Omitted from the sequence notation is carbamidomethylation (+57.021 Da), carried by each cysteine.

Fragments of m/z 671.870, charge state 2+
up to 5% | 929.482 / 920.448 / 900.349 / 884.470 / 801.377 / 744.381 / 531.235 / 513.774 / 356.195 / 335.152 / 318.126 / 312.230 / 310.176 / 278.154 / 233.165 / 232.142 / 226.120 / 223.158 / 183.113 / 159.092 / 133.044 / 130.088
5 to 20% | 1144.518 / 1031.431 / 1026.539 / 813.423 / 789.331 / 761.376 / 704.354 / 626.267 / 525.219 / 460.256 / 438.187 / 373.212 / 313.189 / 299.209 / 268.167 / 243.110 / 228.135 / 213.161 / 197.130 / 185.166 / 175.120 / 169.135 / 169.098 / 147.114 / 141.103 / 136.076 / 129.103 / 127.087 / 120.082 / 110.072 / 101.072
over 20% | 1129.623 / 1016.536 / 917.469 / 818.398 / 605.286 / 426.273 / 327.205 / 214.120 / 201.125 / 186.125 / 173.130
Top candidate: NVLVVGGVGNVCR
Estimated probability: 99%
Close rivals: n/a
Elemental formula: C56H99N19O17S
Explained intensity: 63%
From protein: Phosphatidyl synthase (SRG1, A0A1D8PNE5)
Residues whose order the peaks leave open: N1-V2, G9-V11
Fragment ions: 133.044 (immonium C(cam)), 175.120 (y1), 185.166 (internal VL-CO), 186.125 (a2), 213.161 (internal VL), 214.120 (b2), 299.209 (a3), 310.176 (b3-NH3), 312.230 (internal VLV), 313.189 (internal VVGG), 318.126 (y2-NH3), 327.205 (b3), 335.152 (y2), 426.273 (b4), 531.235 (y4-NH3), 605.286 (y5), 704.354 (y6), 761.376 (y7), 801.377 (y8-NH3), 818.398 (y8), 917.469 (y9), 1016.536 (y10), 1129.623 (y11)
Likely interfering peptide: SIINQYTSCMK (2+, m/z 672.82): 147.114 (y1), 201.125 (b2), 278.154 (y2), 438.187 (y3), 525.219 (y4), 626.267 (y5), 789.331 (y6), 1031.431 (y8), 1144.518 (y9)

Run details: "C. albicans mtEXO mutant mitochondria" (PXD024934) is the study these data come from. Taxonomy: Candida albicans. Experimental condition: material: isolated mitochondria; extract: FASP trypsin digest. Digestion protease: trypsin. Which instrument and fragmentation? LTQ Orbitrap Elite and HCD.